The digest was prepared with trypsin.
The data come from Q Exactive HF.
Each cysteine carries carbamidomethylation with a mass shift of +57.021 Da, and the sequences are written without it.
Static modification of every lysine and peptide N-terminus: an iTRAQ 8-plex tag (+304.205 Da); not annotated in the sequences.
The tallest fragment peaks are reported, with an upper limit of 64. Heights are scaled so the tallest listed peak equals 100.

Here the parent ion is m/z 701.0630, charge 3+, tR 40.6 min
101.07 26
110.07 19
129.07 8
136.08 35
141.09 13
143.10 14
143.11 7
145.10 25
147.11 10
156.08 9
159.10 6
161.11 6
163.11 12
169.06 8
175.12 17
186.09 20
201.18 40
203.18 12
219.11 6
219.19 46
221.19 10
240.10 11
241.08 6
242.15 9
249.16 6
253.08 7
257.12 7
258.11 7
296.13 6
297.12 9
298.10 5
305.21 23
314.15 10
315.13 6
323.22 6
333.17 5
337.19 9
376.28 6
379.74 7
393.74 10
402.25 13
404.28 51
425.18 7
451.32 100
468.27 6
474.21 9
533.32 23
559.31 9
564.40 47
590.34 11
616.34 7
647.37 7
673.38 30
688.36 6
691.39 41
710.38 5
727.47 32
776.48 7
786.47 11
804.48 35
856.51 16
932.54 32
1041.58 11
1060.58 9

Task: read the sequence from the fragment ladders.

The precursor at m/z 701.0630, charge 3+, has a neutral mass of 2100.167 Da.

y-ion series, C-terminus onward, starting at 19.018 (water plus a proton):
y1 451.32: +432.30 = K(+304.21)
y2 564.40: +113.08 = L/I
y3 727.47: +163.07 = Y
y4 856.51: +129.04 = E
y6 1041.58: +185.07 = tentatively A + N, or G + Q, order unknown
Delta mass, final y ion to intact peptide (MH+): 1059.59 = a gap, left open

b ladder as read from the N-terminus, with a proton (1.007) as the base:
b1 404.28: +403.27 = V with the terminal +304.21
b2 533.32: +129.04 = E
b3 590.34: +57.02 = G
b4 691.39: +101.05 = T
b5 804.48: +113.09 = L/I
b6 932.54: +128.06 = Q
b7 1060.58: +128.04 = Q

What the steps support is VEGTLQQ<185.07>EYLK; they leave the rest open. Mass does not tell L from I, so L stands for either.

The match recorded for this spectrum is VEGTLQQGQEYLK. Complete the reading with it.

GQ weighs 185.080, for the gap of 185.07.
The whole peptide comes to 2100.168 Da, against 2100.167 measured.

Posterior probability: 99%
Peaks accounted for:
mz,ion
451.32,y1
404.28,b1
564.40,y2
691.39,b4
804.48,b5
136.08,imm. Y
932.54,b6
727.47,y3
673.38,b4-H2O
101.07,imm. Q
533.32,b2
186.09,int QG
856.51,y4
590.34,b3
240.10,int QE-H2O
1041.58,y6
786.47,b5-H2O
314.15,int QQG
297.12,int GQE-H2O
1060.58,b7
242.15,int LQ
257.12,int QQ
258.11,int QE
776.48,a5
315.13,int GQE
376.28,a1